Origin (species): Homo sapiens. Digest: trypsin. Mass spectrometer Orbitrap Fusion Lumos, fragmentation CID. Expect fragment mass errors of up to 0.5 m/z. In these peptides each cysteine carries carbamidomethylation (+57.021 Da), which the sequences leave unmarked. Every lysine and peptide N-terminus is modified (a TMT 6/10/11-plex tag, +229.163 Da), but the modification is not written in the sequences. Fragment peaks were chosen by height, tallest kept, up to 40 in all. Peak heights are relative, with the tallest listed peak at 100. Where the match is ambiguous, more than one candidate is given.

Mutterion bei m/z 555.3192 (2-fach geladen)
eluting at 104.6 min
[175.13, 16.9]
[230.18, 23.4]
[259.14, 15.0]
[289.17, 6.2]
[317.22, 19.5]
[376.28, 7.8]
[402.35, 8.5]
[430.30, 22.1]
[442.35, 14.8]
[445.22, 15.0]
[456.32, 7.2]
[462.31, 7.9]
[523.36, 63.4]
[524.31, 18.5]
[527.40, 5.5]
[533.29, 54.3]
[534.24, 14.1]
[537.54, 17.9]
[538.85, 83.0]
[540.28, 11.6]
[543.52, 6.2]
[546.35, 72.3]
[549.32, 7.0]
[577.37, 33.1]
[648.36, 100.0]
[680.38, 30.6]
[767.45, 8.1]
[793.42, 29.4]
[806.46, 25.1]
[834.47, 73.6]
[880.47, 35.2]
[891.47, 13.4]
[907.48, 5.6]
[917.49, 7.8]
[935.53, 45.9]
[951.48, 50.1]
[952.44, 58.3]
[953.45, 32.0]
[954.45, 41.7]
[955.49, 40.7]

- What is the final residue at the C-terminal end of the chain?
  R, that is, arginine.

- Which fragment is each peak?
  175.13: y1; 462.31: y3; 533.29: y4; 680.38: y5; 793.42: y6; 317.22: b1; 430.30: b2; 577.37: b3; 648.36: b4; 834.47: b5; 935.53: b6; 259.14: y2-NH3; 445.22: y3-NH3; 917.49: b6-H2O; 289.17: a1; 402.35: a2; 549.32: a3; 806.46: a5; 907.48: a6; 546.35: parent-H2O^2; 534.24: y4 iso1

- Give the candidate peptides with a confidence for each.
  SIFAWTR, very high